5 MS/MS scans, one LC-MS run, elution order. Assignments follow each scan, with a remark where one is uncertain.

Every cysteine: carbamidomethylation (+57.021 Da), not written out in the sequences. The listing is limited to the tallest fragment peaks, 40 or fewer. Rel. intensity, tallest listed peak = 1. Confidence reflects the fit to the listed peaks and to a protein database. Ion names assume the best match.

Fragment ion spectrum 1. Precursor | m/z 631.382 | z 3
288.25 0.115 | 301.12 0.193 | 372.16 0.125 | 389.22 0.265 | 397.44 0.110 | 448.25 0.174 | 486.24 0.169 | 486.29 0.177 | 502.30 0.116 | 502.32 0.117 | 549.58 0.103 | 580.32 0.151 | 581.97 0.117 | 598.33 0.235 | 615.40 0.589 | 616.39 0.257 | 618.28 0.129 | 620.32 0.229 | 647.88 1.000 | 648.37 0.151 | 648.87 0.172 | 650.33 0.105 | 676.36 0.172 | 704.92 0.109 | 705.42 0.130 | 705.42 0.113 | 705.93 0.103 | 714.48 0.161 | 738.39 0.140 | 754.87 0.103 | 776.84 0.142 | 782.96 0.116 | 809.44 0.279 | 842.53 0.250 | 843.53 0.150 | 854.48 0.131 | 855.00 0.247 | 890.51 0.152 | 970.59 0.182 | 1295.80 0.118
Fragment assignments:
mz,ion
389.22,y2+
502.32,y3+
615.40,y4+
714.48,y5+
842.53,y6+
970.59,y7+
647.88,y10++
704.92,y11++
782.96,y13++
855.00,y15++
890.51,y16++
598.33,b7+
809.44,b9+
372.16,y2-NH3+
580.32,b7-H2O+
301.12,a4+
616.39,y4+ isotope
843.53,y6+ isotope
Possible identities:
1) IASGGVLPNIQQVLLK[+114.0429]K (prob. 0.95)

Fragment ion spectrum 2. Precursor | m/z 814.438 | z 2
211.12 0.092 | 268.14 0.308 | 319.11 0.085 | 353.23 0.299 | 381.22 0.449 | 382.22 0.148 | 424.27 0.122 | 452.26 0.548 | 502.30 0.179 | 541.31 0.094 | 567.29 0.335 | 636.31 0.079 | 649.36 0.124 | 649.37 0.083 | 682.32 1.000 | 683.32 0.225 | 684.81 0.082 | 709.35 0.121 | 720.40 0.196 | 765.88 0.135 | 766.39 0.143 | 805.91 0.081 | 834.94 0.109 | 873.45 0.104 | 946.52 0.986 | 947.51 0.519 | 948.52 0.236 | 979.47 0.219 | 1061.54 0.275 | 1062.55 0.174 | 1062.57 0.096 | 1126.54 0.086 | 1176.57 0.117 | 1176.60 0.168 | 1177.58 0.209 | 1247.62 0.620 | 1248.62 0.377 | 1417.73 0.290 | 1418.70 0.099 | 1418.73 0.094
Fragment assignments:
mz,ion
502.30,y4+
649.36,y5+
720.40,y6+
946.52,y8+
1061.54,y9+
1176.60,y10+
1247.62,y11+
1417.73,y13+
709.35,y13++
766.39,y14++
211.12,b2+
268.14,b3+
381.22,b4+
452.26,b5+
567.29,b6+
682.32,b7+
979.47,b10+
1126.54,b11+
353.23,a4+
424.27,a5+
382.22,b4+ isotope
683.32,b7+ isotope
947.51,y8+ isotope
1062.55,y9+ isotope
1248.62,y11+ isotope
1418.70,y13+ isotope
Possible identities:
1) PLGLADDPEAFLELK (prob. 0.99)

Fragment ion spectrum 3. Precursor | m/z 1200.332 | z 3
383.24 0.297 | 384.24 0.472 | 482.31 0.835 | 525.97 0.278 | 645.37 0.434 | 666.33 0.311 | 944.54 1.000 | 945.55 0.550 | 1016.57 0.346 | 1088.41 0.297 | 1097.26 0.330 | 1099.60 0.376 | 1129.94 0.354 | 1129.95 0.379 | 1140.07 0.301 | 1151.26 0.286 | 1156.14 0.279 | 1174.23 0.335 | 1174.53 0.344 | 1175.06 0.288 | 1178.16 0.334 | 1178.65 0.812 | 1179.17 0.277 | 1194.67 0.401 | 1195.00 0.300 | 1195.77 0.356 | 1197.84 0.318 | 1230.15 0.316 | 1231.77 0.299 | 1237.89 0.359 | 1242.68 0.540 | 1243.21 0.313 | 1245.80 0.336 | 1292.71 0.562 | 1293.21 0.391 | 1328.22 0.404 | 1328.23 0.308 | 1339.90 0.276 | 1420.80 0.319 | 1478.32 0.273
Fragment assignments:
mz,ion
666.33,y13++
1178.65,y23++
1292.71,y25++
1328.22,y26++
1129.95,y33+++
383.24,b4+
482.31,b5+
645.37,b6+
944.54,b9+
1231.77,b24-H2O++
1194.67,p-H2O+++
945.55,b9+ isotope
Possible identities:
1) VLVAVYDALATQGVLLEGTLLKPN[+0.9840]M[+15.9949]VTPGVDSGIK (prob. 0.25)
2) VLVAVYDALATQ[+0.9840]GVLLEGTLLKPNM[+15.9949]VTPGVDSGIK (prob. 0.15)
3) VLVAVYDALATQGVLLEGTLLKPNM[+15.9949]VTPGVDSGIK selected as M+1 (prob. 0.10)
4) anything else (prob. 0.50)

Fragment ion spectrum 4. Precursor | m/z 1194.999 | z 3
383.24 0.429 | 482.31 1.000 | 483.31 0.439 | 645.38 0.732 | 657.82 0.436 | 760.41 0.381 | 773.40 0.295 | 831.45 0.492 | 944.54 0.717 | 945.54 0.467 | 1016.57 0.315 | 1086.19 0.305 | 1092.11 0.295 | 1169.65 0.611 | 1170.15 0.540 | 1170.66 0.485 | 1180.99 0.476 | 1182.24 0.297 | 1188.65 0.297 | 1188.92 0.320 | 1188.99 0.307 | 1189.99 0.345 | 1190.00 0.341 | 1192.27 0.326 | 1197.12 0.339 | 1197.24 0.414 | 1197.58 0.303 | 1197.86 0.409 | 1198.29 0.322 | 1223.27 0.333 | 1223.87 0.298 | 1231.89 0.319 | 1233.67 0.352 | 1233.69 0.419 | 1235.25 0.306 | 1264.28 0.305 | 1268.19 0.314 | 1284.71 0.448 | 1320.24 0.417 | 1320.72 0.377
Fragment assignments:
mz,ion
1092.11,y21++
1170.15,y23++
1284.71,y25++
1320.24,y26++
383.24,b4+
482.31,b5+
645.38,b6+
760.41,b7+
831.45,b8+
944.54,b9+
1188.99,p-H2O+++
483.31,b5+ isotope
945.54,b9+ isotope
Possible identities:
1) VLVAVYDALATQGVLLEGTLLKPN[+0.9840]MVTPGVDSGIK (prob. 0.25)
2) VLVAVYDALATQ[+0.9840]GVLLEGTLLKPNMVTPGVDSGIK (prob. 0.15)
3) VLVAVYDALATQGVLLEGTLLKPNMVTPGVDSGIK selected as M+1 (prob. 0.05)
4) anything else (prob. 0.55)

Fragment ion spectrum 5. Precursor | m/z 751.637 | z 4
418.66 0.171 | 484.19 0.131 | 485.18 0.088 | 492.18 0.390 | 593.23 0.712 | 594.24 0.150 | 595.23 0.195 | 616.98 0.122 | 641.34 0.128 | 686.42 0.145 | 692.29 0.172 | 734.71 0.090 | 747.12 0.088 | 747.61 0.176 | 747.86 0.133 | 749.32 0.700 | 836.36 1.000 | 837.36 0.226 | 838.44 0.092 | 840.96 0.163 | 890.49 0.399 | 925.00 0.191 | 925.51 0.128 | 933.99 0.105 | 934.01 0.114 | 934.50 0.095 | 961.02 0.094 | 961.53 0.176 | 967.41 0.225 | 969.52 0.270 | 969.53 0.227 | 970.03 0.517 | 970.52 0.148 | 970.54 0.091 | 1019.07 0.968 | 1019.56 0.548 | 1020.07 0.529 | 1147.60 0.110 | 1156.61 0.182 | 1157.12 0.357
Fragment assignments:
mz,ion
890.49,b21++
967.41,y12-NH3+
747.12,p-H2O++++
Possible identities:
1) NLGSMLSVSAGAAPAPAAAAAAPAAGGAAAPAAEAK selected as M+1 (prob. 0.50)
2) anything else (prob. 0.50)

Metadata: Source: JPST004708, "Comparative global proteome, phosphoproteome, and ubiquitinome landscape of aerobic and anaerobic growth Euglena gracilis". The sample was obtained from Euglena gracilis. The sample: strain: NIES-48; material: cells; treatment: anaerobic (sealed, dark, no shaking, 2 days); medium: nitrogen-free modified Cramer-Myers medium pH 3.5; extract: K-epsilon-GG ubiquitin remnant peptide enrichment; method: timsTOF HT, 60 min gradient, DDA. The proteins were cleaved with trypsin. The fragment scans are low resolution (about ±0.5 m/z).